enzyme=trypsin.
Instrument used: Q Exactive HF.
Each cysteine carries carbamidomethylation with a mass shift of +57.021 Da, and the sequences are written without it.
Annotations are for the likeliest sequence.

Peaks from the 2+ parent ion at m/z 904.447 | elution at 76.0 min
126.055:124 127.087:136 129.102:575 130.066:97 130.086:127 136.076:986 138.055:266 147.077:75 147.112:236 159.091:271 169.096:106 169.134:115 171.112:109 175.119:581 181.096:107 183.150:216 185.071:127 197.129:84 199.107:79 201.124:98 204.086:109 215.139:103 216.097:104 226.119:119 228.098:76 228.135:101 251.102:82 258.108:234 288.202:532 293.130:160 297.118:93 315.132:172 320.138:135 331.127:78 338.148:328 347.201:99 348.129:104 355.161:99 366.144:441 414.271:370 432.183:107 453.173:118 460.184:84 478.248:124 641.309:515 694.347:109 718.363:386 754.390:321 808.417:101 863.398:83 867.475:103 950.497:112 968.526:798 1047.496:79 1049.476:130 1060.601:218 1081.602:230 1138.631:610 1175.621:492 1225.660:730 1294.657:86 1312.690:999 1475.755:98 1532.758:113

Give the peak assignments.
175.119 is y1; 347.201 is y3; 478.248 is y4; 641.309 is y5; 754.390 is y6; 867.475 is y7; 968.526 is y8; 1081.602 is y9; 1138.631 is y10; 1225.660 is y11; 1312.690 is y12; 1475.755 is y13; 1532.758 is y14; 950.497 is y8-H2O; 1294.657 is y12-H2O; 808.417 is y15-H2O(2+); 258.108 is b3-H2O; 315.132 is b4-H2O; 147.077 is a2; 171.112 is int. GL; 197.129 is int. LT-H2O; 215.139 is int. LT; 251.102 is int. YS; 136.076 is imm Y

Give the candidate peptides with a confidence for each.
#1 SSTGYSSGLTLIYMTAR - confident, 99%

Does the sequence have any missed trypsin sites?
None were missed.

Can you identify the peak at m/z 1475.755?
Ion: y13. m/z: 1475.755. Corresponds to the last 13 residues (YSSGLTLIYMTAR), charge 1+.